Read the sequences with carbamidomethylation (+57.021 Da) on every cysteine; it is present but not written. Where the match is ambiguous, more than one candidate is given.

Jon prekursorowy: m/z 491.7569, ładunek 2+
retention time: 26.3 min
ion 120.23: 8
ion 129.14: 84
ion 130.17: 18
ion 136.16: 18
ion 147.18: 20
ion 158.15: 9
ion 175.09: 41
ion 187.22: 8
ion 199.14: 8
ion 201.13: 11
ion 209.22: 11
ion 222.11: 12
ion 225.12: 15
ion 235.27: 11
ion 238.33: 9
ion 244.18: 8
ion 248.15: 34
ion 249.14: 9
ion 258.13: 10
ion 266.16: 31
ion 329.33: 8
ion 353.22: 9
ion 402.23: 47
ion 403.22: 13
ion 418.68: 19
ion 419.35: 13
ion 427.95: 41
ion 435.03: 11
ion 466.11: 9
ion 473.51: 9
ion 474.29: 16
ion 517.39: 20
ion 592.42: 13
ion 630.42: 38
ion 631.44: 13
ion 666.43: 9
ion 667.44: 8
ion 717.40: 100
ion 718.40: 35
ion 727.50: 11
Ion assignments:
mz,ion
717.40,y6
129.14,b2
402.23,y3
427.95,y7++
175.09,y1
630.42,y5
718.40,y6 isotope
248.15,b3-H2O
266.16,b3
517.39,y4
403.22,y3 isotope
631.44,y5 isotope
158.15,y1-NH3
353.22,b4
Candidates, best first:
* GAHSIDQVR (high, 99%)
Modifications: none | Chemical formula: C40H67N15O14 | Calculated mass: 981.4992 Da | Mass error: +0.1 ppm | Share of listed intensity explained: 63% | Bonds covered: 6 of 8 | Measured neutral mass: 981.499 Da | Residues whose order the peaks leave open: G1-A2, Q7-V8

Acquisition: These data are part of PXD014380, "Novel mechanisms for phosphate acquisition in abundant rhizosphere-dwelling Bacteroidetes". Biological source: Flavobacterium sp. 316. Experimental condition: strain: DSM2064 (UW101); treatment: phosphate replete; dose: 1.4 mM KH2PO4; medium: Minimal A medium with glucose. Digestion was done with trypsin. Data acquired on Orbitrap Fusion ETD. Expect fragment mass errors of up to 0.5 m/z.